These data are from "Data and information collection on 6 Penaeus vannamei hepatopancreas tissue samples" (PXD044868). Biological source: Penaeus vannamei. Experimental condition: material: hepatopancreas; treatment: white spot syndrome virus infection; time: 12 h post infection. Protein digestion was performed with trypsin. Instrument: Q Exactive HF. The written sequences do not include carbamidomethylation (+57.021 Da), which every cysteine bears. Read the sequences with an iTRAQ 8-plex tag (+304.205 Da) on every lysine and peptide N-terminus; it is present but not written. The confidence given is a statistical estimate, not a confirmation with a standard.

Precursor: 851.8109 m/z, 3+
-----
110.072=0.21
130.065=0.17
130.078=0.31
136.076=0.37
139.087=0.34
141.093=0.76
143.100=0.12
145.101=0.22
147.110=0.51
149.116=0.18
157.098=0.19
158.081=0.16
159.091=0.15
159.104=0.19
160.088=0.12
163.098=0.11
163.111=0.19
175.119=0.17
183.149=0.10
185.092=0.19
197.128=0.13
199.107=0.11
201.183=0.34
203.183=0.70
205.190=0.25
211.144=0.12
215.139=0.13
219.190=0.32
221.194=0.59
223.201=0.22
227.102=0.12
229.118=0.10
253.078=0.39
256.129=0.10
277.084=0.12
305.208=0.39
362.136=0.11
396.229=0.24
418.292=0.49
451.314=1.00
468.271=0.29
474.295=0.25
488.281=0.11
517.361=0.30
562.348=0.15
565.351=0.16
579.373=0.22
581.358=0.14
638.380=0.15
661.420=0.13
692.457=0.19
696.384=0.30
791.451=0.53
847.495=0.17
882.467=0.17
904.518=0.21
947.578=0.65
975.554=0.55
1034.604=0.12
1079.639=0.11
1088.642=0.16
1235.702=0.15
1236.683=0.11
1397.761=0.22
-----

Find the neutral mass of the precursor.
2552.411 Da, the result of (m/z minus 1.00728) times 3.

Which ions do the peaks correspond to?
- 159.091: W immonium
- 256.129: int. PSA
- 418.292: b1
- 451.314: y1
- 474.295: y6++
- 517.361: b2
- 562.348: y2-NH3
- 579.373: y2
- 661.420: b4
- 692.457: y3
- 847.495: b5
- 904.518: b6
- 947.578: y6
- 975.554: b7
- 1034.604: y7
- 1088.642: b8
- 1235.702: y10

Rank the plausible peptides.
IVSGWGALTEGGSSPSALQK
Match confidence: secure
Competing matches: -

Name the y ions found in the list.
y1, y2, y3, y6, y7 and y10.

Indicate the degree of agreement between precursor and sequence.
The calculated m/z equals 851.8093; accordingly, the error equals +1.9 ppm.